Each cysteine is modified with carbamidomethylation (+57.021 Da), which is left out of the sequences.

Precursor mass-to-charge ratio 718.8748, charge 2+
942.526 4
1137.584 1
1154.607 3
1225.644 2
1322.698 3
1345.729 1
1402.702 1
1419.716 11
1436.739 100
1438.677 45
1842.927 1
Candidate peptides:
1. NPAPDLCIQRPR: high, 90%
Modified residues: only the fixed ones | Molecular formula: C60H101N21O18S | Mass error: -0.3 ppm | Intensity explained: 66% | Bond coverage: 4 of 11 | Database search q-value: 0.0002 | From protein: L-threonine 3-dehydrogenase, mitochondrial (Tdh, Q8K3F7) | Neutral mass: 1435.735 Da | Residues whose order the peaks leave open: P4-D5, L6-R12
Explained peaks:
m/z 942.526: y7
m/z 1137.584: y9-NH3
m/z 1154.607: y9
m/z 1225.644: y10
m/z 1322.698: y11
m/z 1436.739: precursor

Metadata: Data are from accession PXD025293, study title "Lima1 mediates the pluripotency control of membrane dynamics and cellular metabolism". The sample material stems from Mus musculus. Experimental condition: treatment: proximity-dependent biotinylation of Lima1 interactors; extract: anti-biotin antibody enrichment of biotinylated peptides. Enzyme used for proteolysis: trypsin. Spectrometer: timsTOF Pro. These are deconvoluted peaks, so an ion of higher charge, the precursor included, can appear at its 1+ m/z.